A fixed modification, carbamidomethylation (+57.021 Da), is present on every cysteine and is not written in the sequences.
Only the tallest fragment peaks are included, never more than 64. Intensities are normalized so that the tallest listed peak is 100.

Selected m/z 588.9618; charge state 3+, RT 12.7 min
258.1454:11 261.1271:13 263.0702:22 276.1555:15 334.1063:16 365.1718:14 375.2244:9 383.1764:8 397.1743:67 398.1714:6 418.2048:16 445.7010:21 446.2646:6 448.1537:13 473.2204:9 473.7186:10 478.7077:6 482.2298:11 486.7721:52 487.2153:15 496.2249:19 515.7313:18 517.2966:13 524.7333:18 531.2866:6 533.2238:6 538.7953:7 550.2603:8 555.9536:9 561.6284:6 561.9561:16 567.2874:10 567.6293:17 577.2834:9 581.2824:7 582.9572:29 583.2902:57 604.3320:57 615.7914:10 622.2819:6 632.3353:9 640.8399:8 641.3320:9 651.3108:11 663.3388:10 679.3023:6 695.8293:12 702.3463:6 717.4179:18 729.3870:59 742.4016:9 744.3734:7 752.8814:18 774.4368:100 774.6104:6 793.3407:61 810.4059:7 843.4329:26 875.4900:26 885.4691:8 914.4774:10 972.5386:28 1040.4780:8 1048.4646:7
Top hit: M(ox)LSHHGNPTGISAAVEK
Reliability: 99%
Formula: C74H121N23O25S
Precursor mass error: +0.6 ppm
Source protein: RND transporter, hydrophobe/amphiphile efflux-1 (HAE1) family (MXAN_2967, Q1D847)
Location: 485-501
Protein's organism: Myxococcus xanthus
Neutral mass: 1763.864 Da
Fragment assignments: 276.1555 y2 | 375.2244 y3 | 446.2646 y4 | 517.2966 y5 | 604.3320 y6 | 717.4179 y7 | 774.4368 y8 | 875.4900 y9 | 972.5386 y10 | 486.7721 y10^2+ | 640.8399 y13^2+ | 752.8814 y15^2+ | 261.1271 b2 | 622.2819 b5 | 679.3023 b6 | 793.3407 b7 | 397.1743 b7^2+ | 445.7010 b8^2+ | 496.2249 b9^2+ | 1048.4646 b10 | 524.7333 b10^2+ | 581.2824 b11^2+ | 695.8293 b14^2+ | 258.1454 y2-H2O | 744.3734 y15-NH3^2+ | 487.2153 b9-H2O^2+ | 515.7313 b10-H2O^2+ | 615.7914 b12-H2O^2+ | 651.3108 b13-H2O^2+ | 567.6293 precursor-CH4SO^3+ | 582.9572 precursor-H2O^3+ | 583.2902 precursor-NH3^3+
Probably co-isolated: M(ox)DANPTLGEGR, charge 2, m/z 588.77; its peaks: 263.0702 b2 | 334.1063 b3 | 418.2048 y4 | 448.1537 b4 | 531.2866 y5 | 632.3353 y6 | 729.3870 y7 | 843.4329 y8

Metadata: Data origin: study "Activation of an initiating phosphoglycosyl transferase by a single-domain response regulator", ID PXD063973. The sample was prepared from Myxococcus xanthus DK 1622. Sample details: strain: DK1622 background; material: cells. The proteins had been digested by trypsin. Instrument = Orbitrap Exploris 480; fragmentation = HCD.